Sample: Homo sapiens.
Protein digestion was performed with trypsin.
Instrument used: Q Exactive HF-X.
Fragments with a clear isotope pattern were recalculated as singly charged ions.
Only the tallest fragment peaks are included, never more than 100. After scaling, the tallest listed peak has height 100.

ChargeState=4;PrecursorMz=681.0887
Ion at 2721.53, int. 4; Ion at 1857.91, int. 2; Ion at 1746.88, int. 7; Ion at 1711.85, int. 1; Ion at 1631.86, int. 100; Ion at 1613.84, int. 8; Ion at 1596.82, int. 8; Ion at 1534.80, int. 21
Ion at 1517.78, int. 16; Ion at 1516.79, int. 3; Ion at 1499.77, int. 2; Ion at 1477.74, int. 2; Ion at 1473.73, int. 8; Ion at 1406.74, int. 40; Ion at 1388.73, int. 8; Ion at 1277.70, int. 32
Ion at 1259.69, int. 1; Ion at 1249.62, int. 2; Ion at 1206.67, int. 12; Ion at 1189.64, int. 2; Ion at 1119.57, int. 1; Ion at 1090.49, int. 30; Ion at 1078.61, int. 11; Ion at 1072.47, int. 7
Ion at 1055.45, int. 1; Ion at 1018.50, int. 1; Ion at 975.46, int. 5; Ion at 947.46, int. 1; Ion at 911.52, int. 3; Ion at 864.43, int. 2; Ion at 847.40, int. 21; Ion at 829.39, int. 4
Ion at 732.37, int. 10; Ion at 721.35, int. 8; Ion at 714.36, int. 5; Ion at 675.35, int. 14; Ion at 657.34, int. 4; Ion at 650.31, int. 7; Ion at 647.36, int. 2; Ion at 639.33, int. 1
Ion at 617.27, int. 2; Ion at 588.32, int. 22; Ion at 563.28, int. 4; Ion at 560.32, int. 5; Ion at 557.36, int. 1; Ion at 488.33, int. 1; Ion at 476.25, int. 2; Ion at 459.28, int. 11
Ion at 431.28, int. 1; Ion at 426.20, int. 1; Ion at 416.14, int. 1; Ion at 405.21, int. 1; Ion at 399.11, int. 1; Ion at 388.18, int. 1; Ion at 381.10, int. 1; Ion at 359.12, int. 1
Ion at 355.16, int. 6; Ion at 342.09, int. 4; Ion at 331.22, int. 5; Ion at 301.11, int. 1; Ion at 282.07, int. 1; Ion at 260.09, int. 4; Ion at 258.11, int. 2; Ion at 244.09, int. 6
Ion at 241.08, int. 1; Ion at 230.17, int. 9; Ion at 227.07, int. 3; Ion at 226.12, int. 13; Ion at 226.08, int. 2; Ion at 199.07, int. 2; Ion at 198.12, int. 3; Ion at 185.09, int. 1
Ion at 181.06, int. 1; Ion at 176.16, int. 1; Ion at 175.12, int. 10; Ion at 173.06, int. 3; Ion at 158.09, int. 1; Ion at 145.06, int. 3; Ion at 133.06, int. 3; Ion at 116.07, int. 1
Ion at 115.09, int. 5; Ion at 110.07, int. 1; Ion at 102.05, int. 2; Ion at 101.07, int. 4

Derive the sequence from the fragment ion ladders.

The precursor has m/z 681.0887 and charge 4+, which gives a neutral mass of 2720.326 Da.

y series from the C-terminal end, starting value H2O + H+ (19.018):
y1 175.12: +156.10 = R
y3 405.21: +230.09 = a gap (could be E + T, or M + V, in either order)
y4 476.25: +71.04 = A
y5 563.28: +87.03 = S
y6 650.31: +87.03 = S
y7 721.35: +71.04 = A
y8 1078.61: +357.26 = K(+229.16)
y9 1206.67: +128.06 = Q
y10 1277.70: +71.03 = A
y11 1406.74: +129.04 = E
y12 1534.80: +128.06 = Q
y13 1631.86: +97.06 = P
y14 1746.88: +115.02 = D
End of the y ladder to MH+: 974.45 = a stretch that the mass alone does not identify

b series | from N-terminus | start H+ (1.007):
b1 331.22: +330.21 = T with the terminal +229.16
b2 459.28: +128.06 = Q
b3 588.32: +129.04 = E
b4 675.35: +87.03 = S
b5 732.37: +57.02 = G
b6 847.40: +115.03 = D
b7 975.46: +128.06 = Q
b8 1090.49: +115.03 = D

Together the steps give (tmt)-TQESGDQDPQEAQK(tmt)ASSA(230.09 Da)R, with each open stretch written as its mass.

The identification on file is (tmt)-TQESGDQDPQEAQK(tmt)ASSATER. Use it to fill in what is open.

The gap of 230.09 is TE, calculated 230.090.
Its calculated mass is 2720.325 Da, and the precursor gives 2720.326.

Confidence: confident
What each peak is: y(1) 175.12, y(3) 405.21, y(4) 476.25, y(5) 563.28, y(6) 650.31, y(7) 721.35, y(8) 1078.61, y(9) 1206.67, y(10) 1277.70, y(11) 1406.74, y(12) 1534.80, y(13) 1631.86, y(14) 1746.88, b(1) 331.22, b(2) 459.28, b(3) 588.32, b(4) 675.35, b(5) 732.37, b(6) 847.40, b(7) 975.46, b(8) 1090.49, y(1)-NH3 158.09, y(3)-NH3 388.18, y(9)-NH3 1189.64, y(10)-H2O 1259.69, y(11)-H2O 1388.73, y(12)-H2O 1516.79, y(12)-NH3 1517.78, y(13)-H2O 1613.84, y(15)-NH3 1857.91, b(4)-H2O 657.34, b(5)-H2O 714.36, b(6)-H2O 829.39, b(8)-H2O 1072.47, a(2) 431.28, a(3) 560.32, a(4) 647.36, a(7) 947.46, internal-SG 145.06, internal-GD 173.06, internal-PQ-CO 198.12, internal-PQ 226.12, internal-DQ 244.09, internal-QE 258.11, internal-SGD 260.09, internal-GDQ 301.11, internal-PQE 355.16, internal-DQD 359.12, internal-GDQD 416.14, internal-PQEA 426.20, internal-AQK(tmt) 557.36, internal-PQEAQK(tmt) 911.52, imm Q 101.07, imm E 102.05, intact tag 230.17